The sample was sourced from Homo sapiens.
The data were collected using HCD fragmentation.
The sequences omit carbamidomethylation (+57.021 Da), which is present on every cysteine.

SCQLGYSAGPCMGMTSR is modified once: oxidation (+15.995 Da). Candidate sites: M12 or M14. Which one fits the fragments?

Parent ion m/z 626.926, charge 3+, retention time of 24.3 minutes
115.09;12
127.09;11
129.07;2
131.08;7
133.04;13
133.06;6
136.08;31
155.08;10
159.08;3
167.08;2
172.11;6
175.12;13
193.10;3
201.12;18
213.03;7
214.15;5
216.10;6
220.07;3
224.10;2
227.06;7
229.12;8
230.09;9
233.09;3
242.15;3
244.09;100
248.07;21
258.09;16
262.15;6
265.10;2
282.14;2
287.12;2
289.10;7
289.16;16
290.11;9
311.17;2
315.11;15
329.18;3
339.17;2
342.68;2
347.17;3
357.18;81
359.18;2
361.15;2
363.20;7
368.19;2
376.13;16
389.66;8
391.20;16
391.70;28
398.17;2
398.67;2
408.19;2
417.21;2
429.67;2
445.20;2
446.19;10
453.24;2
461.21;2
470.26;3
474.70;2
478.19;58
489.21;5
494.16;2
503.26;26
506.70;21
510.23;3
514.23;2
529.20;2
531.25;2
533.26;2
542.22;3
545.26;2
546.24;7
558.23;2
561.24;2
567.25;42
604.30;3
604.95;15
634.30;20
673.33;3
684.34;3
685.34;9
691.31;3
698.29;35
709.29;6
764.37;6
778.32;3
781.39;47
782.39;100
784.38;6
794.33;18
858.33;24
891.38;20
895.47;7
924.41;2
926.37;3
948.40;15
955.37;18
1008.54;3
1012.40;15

The modification resides on M14; written in full, SCQLGYSAGPCMGM[Oxidation]TSR. Evidence: y4 at 510.23 and y5 at 567.25. Fits M14. Does not fit M12.

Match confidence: almost certain
What each peak is: [(133.04, "Imm-C(cam)"), (136.08, "Imm-Y"), (175.12, "y1"), (216.10, "SAG internal"), (220.07, "a2"), (248.07, "b2"), (262.15, "y2"), (315.11, "GPC internal"), (363.20, "y3"), (376.13, "b3"), (429.67, "y7²⁺"), (446.19, "y8-CH4SO²⁺"), (461.21, "a4"), (474.70, "y9-CH4SO²⁺"), (478.19, "y8²⁺"), (489.21, "b4"), (503.26, "y5-CH4SO"), (506.70, "y9²⁺"), (510.23, "y4"), (529.20, "b5-NH3"), (542.22, "y10²⁺"), (546.24, "b5"), (567.25, "y5"), (634.30, "y6-CH4SO"), (698.29, "y6"), (709.29, "b6"), (778.32, "b7-H2O"), (794.33, "y7-CH4SO"), (858.33, "y7"), (891.38, "y8-CH4SO"), (948.40, "y9-CH4SO"), (955.37, "y8"), (1012.40, "y9")]